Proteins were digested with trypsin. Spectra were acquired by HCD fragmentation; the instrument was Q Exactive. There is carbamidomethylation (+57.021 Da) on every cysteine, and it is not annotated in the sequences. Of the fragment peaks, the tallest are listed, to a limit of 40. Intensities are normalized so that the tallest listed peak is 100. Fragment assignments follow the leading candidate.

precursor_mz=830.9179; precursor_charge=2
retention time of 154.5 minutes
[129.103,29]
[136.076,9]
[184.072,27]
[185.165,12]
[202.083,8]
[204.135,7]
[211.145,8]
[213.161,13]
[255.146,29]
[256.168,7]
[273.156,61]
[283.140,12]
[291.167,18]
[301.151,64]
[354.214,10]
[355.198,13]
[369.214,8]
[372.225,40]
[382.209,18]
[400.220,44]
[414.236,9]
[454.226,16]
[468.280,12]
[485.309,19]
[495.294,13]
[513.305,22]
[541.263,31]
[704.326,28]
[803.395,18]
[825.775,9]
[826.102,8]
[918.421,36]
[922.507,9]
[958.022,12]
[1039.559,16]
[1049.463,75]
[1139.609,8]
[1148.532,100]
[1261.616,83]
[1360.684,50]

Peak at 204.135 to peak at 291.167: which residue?
Gap 87.032: serine (S), residue mass 87.032.

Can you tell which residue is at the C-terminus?
Lysine, i.e. K.

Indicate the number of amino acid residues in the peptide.
Residues: 16.

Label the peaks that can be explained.
y_2 (204.135), y_3 (291.167), y_4 (454.226), y_5 (541.263), y_6 (704.326), y_7 (803.395), y_8 (918.421), y_9 (1049.463), y_10 (1148.532), y_11 (1261.616), y_12 (1360.684), b_3 (202.083), b_4 (301.151), b_5 (400.220), b_6 (513.305), y_1-18 (129.103), y_3-18 (273.156), b_3-18 (184.072), b_4-18 (283.140), b_5-18 (382.209), b_6-18 (495.294), a_5 (372.225), a_6 (485.309), int VI-28 (185.165), int VI (213.161), int GVV (256.168), Imm-Y (136.076)

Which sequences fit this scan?
#1 GSGVVIVMDVYSYSGK: 99%

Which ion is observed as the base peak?
The peak at m/z 1148.532 is assigned to y_10, which represents the last 10 residues (VMDVYSYSGK), charge 1+.

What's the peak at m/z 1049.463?
What appears at m/z 1049.463 is y_9, namely the last 9 residues (MDVYSYSGK), charge 1+.

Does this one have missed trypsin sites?
No.

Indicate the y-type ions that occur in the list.
y2, y3, y4, y5, y6, y7, y8, y9, y10, y11 and y12.